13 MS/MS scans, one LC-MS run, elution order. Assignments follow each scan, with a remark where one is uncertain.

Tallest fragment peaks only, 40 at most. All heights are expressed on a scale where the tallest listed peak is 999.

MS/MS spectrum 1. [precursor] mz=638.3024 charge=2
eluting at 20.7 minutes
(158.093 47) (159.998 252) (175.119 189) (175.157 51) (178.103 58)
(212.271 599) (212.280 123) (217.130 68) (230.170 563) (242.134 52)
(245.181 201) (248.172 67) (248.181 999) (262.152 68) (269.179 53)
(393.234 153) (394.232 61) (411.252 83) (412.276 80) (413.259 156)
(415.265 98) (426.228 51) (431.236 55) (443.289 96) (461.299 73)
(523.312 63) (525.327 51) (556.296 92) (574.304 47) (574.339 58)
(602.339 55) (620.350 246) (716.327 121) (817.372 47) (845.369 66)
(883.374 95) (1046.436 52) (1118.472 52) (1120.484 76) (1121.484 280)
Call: [TMT6plex]-YYC[Carbamidomethyl]EQQR, probability 90%
Formula: C52[13C]4H83N14[15N]O17S | Backbone bonds with an ion: 5 of 6 | Measured neutral mass: 1274.590 Da
Identified fragments: y1-NH3 at 158.093, y1 at 175.119, cleaved tag at 230.170, b1 at 393.234, y3 at 431.236, b2 at 556.296, b3 at 716.327, a4 at 817.372, b4 at 845.369, y6 at 883.374

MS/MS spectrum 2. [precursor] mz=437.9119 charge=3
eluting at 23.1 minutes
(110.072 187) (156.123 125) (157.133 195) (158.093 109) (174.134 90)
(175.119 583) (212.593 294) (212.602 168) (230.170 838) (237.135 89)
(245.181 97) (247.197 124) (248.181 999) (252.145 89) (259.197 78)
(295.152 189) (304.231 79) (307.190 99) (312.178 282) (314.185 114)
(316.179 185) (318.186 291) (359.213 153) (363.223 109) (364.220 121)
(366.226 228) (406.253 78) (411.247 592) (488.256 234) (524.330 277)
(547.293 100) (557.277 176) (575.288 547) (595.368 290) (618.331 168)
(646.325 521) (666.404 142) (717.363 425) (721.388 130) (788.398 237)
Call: [TMT6plex]-EESAAAIVHR, probability 99%
Formula: C53[13C]4H95N16[15N]O18 | Backbone bonds with an ion: 9 of 9 | Protein match: Large ribosomal subunit protein uL4 (rplD, Q31L08) | Organism: Synechococcus elongatus | Measured neutral mass: 1310.714 Da
Identified fragments: imm H at 110.072, y1-NH3 at 158.093, y1 at 175.119, cleaved tag at 230.170, int. VH at 237.135, y2-NH3 at 295.152, y2 at 312.178, b1 at 359.213, y3 at 411.247, b2 at 488.256, y4 at 524.330, a3 at 547.293, b3-H2O at 557.277, b3 at 575.288, y5 at 595.368, a4 at 618.331, b4 at 646.325, y6 at 666.404, b5 at 717.363, b6 at 788.398

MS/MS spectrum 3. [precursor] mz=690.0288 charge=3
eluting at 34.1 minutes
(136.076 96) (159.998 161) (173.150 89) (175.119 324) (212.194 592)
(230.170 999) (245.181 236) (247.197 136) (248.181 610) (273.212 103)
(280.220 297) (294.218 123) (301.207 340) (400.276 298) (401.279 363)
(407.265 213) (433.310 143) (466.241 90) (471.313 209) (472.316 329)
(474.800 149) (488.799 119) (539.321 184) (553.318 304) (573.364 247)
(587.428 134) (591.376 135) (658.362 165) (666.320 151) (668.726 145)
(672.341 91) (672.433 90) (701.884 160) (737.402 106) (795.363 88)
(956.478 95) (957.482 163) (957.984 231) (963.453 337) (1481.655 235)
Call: [TMT6plex]-K[TMT6plex]PEYEPAEAEQYR, probability 99%
Formula: C87[13C]8H144N20[15N]2O29 | Backbone bonds with an ion: 9 of 12 | Protein match: DUF4335 domain-containing protein (Synpcc7942_2456, Q31KD3) | Organism: Synechococcus elongatus | Measured neutral mass: 2067.065 Da
Identified fragments: imm Y at 136.076, y1 at 175.119, cleaved tag at 230.170, b1^2+ at 294.218, b3^2+ at 407.265, y3 at 466.241, b4^2+ at 488.799, b5^2+ at 553.318, b1 at 587.428, y5 at 666.320, b8^2+ at 701.884, b9^2+ at 737.402, y6 at 795.363, y8 at 963.453, y12 at 1481.655

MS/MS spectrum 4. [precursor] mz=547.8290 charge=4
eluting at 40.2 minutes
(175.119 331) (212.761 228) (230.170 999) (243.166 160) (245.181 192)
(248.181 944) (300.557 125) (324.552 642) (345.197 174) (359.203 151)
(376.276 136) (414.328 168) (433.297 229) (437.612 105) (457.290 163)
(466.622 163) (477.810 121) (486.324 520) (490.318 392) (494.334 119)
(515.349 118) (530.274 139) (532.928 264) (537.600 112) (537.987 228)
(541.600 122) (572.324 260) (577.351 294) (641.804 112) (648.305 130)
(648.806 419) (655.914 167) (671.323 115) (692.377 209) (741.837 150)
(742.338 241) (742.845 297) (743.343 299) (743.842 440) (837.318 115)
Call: [TMT6plex]-LRK[TMT6plex]DPLESVDSGGK[TMT6plex], probability 99%
Formula: C87[13C]12H169N22[15N]3O29 | Backbone bonds with an ion: 8 of 13 | Protein match: Mg-protoporphyrin IX chelatase (Synpcc7942_0583, Q31QQ4) | Organism: Synechococcus elongatus | Measured neutral mass: 2187.287 Da
Identified fragments: cleaved tag at 230.170, b4^3+ at 324.552, y1 at 376.276, y2 at 433.297, b7^3+ at 437.612, b8^3+ at 466.622, b4-NH3^2+ at 477.810, b4^2+ at 486.324, y3 at 490.318, b10^3+ at 537.987, y4 at 577.351, b7^2+ at 655.914, y5 at 692.377

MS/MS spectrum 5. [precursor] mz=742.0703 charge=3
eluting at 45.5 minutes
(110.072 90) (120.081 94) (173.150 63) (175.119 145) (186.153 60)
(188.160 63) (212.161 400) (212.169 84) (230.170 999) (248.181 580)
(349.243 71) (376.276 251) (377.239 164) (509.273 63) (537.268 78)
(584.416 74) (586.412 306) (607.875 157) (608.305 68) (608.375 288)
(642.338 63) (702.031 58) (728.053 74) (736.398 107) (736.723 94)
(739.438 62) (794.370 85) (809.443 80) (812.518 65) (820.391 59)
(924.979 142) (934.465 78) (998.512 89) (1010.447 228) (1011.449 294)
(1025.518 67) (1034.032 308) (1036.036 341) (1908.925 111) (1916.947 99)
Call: [TMT6plex]-FC[Carbamidomethyl]AGETDISNASRPIK[TMT6plex], probability 90%
Formula: C90[13C]8H160N24[15N]2O30S | Backbone bonds with an ion: 7 of 15 | Protein match: Phosphate-binding protein (Synpcc7942_2444, Q31KE5) | Organism: Synechococcus elongatus | Measured neutral mass: 2223.189 Da
Identified fragments: imm F at 120.081, cleaved tag at 230.170, a1 at 349.243, y1 at 376.276, b1 at 377.239, a2 at 509.273, b2 at 537.268, y3 at 586.412, y9^2+ at 607.875, b3 at 608.305, b5 at 794.370, y5-NH3 at 812.518, b7 at 1010.447

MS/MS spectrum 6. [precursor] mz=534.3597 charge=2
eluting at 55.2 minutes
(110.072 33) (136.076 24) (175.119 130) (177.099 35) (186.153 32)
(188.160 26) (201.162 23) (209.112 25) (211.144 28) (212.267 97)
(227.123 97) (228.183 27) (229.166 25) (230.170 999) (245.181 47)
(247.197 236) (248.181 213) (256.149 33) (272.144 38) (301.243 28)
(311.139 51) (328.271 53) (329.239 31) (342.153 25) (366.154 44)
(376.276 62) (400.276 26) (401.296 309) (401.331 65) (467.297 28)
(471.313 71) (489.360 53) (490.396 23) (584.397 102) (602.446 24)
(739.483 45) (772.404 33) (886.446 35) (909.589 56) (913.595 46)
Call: [TMT6plex]-VAALPLVR, probability 90%
Formula: C47[13C]4H91N12[15N]O11 | Backbone bonds with an ion: 5 of 7 | Measured neutral mass: 1066.705 Da
Identified fragments: y1 at 175.119, cleaved tag at 230.170, a1 at 301.243, b1 at 329.239, b2 at 400.276, y4-NH3 at 467.297, b3 at 471.313, b4 at 584.397, y7 at 739.483

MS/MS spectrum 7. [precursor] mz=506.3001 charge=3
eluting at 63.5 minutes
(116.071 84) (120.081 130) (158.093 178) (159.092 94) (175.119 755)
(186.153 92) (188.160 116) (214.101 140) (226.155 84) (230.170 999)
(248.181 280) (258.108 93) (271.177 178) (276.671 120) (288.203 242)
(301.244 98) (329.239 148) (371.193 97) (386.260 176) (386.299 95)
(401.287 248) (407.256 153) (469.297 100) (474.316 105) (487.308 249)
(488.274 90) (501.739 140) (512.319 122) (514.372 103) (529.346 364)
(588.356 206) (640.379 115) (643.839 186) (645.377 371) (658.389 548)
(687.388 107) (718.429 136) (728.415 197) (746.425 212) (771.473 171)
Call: [TMT6plex]-VGTTGTLEQILR, probability 99%
Formula: C63[13C]4H118N17[15N]O21 | Backbone bonds with an ion: 11 of 11 | Measured neutral mass: 1515.878 Da
Identified fragments: y1-NH3 at 158.093, y1 at 175.119, cleaved tag at 230.170, int. EQ at 258.108, y2-NH3 at 271.177, y2 at 288.203, a1 at 301.244, b1 at 329.239, int. LEQ at 371.193, b2 at 386.260, y3 at 401.287, b3-H2O at 469.297, b3 at 487.308, y4-NH3 at 512.319, y4 at 529.346, b4 at 588.356, y5-H2O at 640.379, b5 at 645.377, y5 at 658.389, a6 at 718.429, b6-H2O at 728.415, b6 at 746.425, y6 at 771.473

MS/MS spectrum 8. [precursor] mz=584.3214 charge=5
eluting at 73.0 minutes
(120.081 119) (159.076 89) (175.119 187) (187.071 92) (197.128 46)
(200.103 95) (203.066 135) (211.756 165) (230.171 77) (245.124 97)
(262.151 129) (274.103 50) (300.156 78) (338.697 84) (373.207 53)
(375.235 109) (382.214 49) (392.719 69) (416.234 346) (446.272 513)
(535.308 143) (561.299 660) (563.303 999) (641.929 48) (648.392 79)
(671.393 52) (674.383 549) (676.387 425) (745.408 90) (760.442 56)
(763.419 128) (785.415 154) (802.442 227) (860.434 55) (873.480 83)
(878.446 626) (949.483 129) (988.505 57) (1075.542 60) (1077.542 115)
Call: [TMT6plex]-VFPGGDVEYLHPK[TMT6plex]DGVFPEK[TMT6plex], probability 60% / [TMT6plex]-VGEQETRMRC[Carbamidomethyl]GLIGTGLLGTAIAER, probability 10%
Measured neutral mass: 2916.571 Da
Identified fragments for the leading candidate: imm F at 120.081, cleaved tag at 230.171, y16^3+ at 763.419, b6 at 802.442
Probably co-isolated: [TMT6plex]-GEFLSDAQLDALSR (3+), giving y1 at 175.119, y2 at 262.151, y3 at 375.235, b2 at 416.234, y4 at 446.272, y5 at 561.299, b3 at 563.303, y6 at 674.383, b4 at 676.387, y8 at 873.480, b6 at 878.446, b7 at 949.483, y9 at 988.505, y10 at 1075.542, b8 at 1077.542

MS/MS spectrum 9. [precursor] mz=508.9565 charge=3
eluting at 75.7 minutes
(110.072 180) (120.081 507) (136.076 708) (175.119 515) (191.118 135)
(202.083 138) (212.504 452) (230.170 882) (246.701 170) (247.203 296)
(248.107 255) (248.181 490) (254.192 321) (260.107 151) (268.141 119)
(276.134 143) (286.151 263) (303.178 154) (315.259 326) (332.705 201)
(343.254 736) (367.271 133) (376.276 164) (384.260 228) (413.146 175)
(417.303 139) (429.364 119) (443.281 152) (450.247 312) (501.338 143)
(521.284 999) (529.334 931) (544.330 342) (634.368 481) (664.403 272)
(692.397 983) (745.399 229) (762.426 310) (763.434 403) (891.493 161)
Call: [TMT6plex]-IWYAQIAFQR, probability 99%
Formula: C71[13C]4H110N17[15N]O16 | Backbone bonds with an ion: 9 of 9 | Measured neutral mass: 1523.848 Da
Identified fragments: imm F at 120.081, imm Y at 136.076, y1 at 175.119, cleaved tag at 230.170, int. FQ at 276.134, y2-NH3 at 286.151, y2 at 303.178, a1 at 315.259, b1 at 343.254, y3 at 450.247, a2 at 501.338, y4 at 521.284, b2 at 529.334, y5 at 634.368, a3 at 664.403, b3 at 692.397, y6-NH3 at 745.399, y6 at 762.426, b4 at 763.434, b5 at 891.493

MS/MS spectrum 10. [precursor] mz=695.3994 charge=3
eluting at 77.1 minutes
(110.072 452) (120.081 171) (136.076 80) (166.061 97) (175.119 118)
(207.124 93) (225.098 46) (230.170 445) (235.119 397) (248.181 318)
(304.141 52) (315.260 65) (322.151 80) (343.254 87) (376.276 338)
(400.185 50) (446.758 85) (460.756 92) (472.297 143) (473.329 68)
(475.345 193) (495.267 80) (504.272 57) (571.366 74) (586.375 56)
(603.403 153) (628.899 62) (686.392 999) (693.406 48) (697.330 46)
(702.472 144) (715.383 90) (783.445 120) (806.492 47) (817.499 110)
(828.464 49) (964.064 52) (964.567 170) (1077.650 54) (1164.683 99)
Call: [TMT6plex]-IEVDPHSLFDVQVK[TMT6plex], probability 99%
Formula: C90[13C]8H156N20[15N]2O27 | Backbone bonds with an ion: 13 of 13 | Measured neutral mass: 2083.176 Da
Identified fragments: imm H at 110.072, imm F at 120.081, int. PH-CO at 207.124, int. HS at 225.098, cleaved tag at 230.170, int. PH at 235.119, int. PHS-H2O at 304.141, a1 at 315.260, int. PHS at 322.151, b1 at 343.254, y1 at 376.276, b6^2+ at 460.756, b2 at 472.297, y2 at 475.345, b7-H2O^2+ at 495.267, b7^2+ at 504.272, b3 at 571.366, y3-NH3 at 586.375, y3 at 603.403, b4 at 686.392, int. PHSLFD at 697.330, y4 at 702.472, b5 at 783.445, y5 at 817.499, y6 at 964.567, y7 at 1077.650, y8 at 1164.683

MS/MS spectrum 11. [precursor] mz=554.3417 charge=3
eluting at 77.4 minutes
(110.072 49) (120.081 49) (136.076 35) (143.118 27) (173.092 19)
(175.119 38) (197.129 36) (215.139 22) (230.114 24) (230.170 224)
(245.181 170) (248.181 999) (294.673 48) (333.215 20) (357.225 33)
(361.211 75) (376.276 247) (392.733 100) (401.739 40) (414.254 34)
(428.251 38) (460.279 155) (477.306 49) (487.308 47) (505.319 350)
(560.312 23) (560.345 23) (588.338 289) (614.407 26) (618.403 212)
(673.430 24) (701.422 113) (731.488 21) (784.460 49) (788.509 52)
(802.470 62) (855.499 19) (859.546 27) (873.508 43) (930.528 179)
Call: [TMT6plex]-MVQLTAGLLEK[TMT6plex], probability 99%
Formula: C69[13C]8H135N15[15N]2O20S | Backbone bonds with an ion: 10 of 10 | Protein match: PRC-barrel domain-containing protein (Synpcc7942_2044, Q31LJ5) | Organism: Synechococcus elongatus | Measured neutral mass: 1660.003 Da
Identified fragments: int. TA at 173.092, int. LT-H2O at 197.129, int. LT at 215.139, int. TAG at 230.114, cleaved tag at 230.170, a1 at 333.215, b1 at 361.211, y1 at 376.276, b2 at 460.279, y2-H2O at 487.308, y2 at 505.319, a3 at 560.345, b3 at 588.338, y3 at 618.403, a4 at 673.430, b4 at 701.422, y4 at 731.488, b5-H2O at 784.460, y5 at 788.509, b5 at 802.470, b6-H2O at 855.499, y6 at 859.546, b6 at 873.508, b7 at 930.528

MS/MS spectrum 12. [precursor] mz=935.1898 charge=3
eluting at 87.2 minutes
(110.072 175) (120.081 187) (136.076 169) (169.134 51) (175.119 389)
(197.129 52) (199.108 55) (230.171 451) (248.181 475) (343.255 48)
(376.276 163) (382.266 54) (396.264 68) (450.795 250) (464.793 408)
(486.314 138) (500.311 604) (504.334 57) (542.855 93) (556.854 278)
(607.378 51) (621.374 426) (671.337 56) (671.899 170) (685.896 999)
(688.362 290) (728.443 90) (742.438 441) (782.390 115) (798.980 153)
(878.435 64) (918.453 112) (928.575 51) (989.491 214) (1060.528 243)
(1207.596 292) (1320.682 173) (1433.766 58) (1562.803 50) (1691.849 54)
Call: [TMT6plex]-K[TMT6plex]GFHAIEELLFAATEPTLSDR, probability 99%
Formula: C122[13C]8H205N29[15N]2O37 | Backbone bonds with an ion: 13 of 20 | Protein match: Iron-regulated protein A (irpA, P12608) | Organism: Synechococcus elongatus | Measured neutral mass: 2802.548 Da
Identified fragments: imm H at 110.072, imm F at 120.081, y1 at 175.119, int. PT at 199.108, cleaved tag at 230.171, b3^2+ at 396.264, b4^2+ at 464.793, b5^2+ at 500.311, b6^2+ at 556.854, b7^2+ at 621.374, y6-NH3 at 671.337, b8^2+ at 685.896, y6 at 688.362, b9^2+ at 742.438, b10^2+ at 798.980, y8 at 918.453, b4 at 928.575, y9 at 989.491, y10 at 1060.528, y11 at 1207.596, y12 at 1320.682, y13 at 1433.766, y14 at 1562.803, y15 at 1691.849

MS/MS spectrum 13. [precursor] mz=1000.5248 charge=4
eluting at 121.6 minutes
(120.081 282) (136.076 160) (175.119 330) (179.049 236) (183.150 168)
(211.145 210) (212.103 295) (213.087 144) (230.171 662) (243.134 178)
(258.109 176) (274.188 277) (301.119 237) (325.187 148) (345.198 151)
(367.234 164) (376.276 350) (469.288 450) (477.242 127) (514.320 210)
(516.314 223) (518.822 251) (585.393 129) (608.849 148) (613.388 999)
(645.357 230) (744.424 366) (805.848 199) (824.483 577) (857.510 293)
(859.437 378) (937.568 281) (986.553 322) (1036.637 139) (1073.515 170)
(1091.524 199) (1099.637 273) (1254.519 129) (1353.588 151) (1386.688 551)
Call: [TMT6plex]-ANDM[Oxidation]M[Oxidation]SVEDVQEILAIPLVGIIPDDEQVIISTNR, probability 60%
Measured neutral mass: 3998.070 Da
Identified fragments: y1 at 175.119, cleaved tag at 230.171, y4 at 477.242, b9 at 1254.519, b10 at 1353.588, y12 at 1386.688

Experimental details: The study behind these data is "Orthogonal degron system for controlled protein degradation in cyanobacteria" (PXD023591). The sample was obtained from Synechococcus elongatus PCC 7942 = FACHB-805. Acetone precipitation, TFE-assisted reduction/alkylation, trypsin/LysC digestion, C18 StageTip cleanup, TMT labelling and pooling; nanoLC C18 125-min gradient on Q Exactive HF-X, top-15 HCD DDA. Sample conditions: strain: PCC 7942; method: TMT labelling, nanoLC-MS/MS Q Exactive HF-X, HCD DDA; mixed conditions: uninduced, 2 h induced, 4 h induced degron system (3 replicates each). The proteins had been digested by trypsin.